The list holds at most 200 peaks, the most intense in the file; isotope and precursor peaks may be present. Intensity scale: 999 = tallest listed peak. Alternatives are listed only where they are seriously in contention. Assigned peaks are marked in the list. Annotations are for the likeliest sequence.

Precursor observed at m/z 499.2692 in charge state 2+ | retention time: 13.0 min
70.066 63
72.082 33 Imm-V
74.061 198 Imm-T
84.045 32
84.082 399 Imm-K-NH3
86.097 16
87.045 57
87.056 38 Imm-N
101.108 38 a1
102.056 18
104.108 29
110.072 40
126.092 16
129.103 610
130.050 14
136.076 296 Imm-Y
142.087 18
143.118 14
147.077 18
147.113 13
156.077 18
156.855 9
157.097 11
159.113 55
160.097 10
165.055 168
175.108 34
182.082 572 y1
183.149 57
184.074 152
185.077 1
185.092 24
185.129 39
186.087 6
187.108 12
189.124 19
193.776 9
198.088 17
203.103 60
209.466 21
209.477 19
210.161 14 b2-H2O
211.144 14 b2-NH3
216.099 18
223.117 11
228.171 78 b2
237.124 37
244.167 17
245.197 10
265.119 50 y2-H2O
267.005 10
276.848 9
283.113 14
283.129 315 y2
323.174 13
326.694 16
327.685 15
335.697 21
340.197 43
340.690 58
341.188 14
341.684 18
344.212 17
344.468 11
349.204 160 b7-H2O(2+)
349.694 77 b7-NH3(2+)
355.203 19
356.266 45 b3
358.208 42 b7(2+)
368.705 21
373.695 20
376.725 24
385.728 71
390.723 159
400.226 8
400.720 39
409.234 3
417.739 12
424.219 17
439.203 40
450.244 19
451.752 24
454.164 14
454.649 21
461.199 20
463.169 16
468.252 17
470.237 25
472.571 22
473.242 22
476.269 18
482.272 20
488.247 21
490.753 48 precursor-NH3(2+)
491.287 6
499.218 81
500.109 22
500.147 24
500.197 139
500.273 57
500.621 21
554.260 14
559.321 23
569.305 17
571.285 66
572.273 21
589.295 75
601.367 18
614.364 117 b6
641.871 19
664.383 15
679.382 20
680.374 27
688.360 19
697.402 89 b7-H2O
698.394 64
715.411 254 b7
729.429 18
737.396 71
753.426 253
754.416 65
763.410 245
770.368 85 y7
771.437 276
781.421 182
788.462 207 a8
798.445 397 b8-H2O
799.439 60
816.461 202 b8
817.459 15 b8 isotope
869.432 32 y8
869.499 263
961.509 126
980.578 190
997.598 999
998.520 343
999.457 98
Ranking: {"KVKGSNTTY": "99%"}
Mods: none
Precursor error: -0.2 ppm
Intensity explained: 36%
Bonds covered: 6 of 8
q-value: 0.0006
Protein: Mth938 domain-containing protein (AAMDC, Q9H7C9)
Protein positions: 15-23
Organism: Homo sapiens
Residues the ladder does not order: G4-N6

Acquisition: The analysed material came from Homo sapiens. Sample conditions: material: ovarian tumor tissue; clinical group: high-grade serous ovarian carcinoma; extract: MHC class I immunoprecipitated peptides (W6/32). Digestion protocol: none (no protease). Acquisition instrument: Q Exactive HF.